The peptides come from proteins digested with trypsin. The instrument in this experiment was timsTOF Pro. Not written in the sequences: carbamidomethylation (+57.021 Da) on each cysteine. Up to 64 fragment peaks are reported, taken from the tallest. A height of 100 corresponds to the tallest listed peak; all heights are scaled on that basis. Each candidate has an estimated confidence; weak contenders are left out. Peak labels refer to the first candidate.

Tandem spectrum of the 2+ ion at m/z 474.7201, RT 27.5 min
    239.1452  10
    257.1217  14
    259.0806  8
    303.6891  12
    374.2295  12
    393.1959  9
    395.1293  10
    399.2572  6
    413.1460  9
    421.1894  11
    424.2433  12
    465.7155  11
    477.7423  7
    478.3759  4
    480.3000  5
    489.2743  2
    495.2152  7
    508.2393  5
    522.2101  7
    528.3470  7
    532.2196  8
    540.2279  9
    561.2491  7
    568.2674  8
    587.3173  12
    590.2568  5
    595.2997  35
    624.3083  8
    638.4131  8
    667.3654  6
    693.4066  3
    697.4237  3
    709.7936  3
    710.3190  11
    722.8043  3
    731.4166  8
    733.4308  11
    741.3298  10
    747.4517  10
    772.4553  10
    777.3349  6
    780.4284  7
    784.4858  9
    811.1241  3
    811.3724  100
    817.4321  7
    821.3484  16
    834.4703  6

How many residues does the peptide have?
7 residues in total.

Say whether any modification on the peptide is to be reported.
No, nothing to report.

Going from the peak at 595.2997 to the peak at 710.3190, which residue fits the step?
The observed gap, 115.0193, agrees with the residue mass of aspartate (D), 115.0269.

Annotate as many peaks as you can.
595.2997 (y4), 710.3190 (y5 +D), 811.3724 (y6 +T), 540.2279 (b4), 522.2101 (b4-18), 465.7155 (prec-18^2), 421.1894 (WFS internal)

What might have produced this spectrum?
HTDWFSR
How sure: confident, 98%

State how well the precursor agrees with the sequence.
The calculated m/z comes out at 474.7198, for an error of +0.7 ppm.

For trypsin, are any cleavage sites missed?
None were missed.

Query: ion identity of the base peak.
Peak at m/z 811.3724, assigned y6: the last 6 residues (TDWFSR), charge 1+.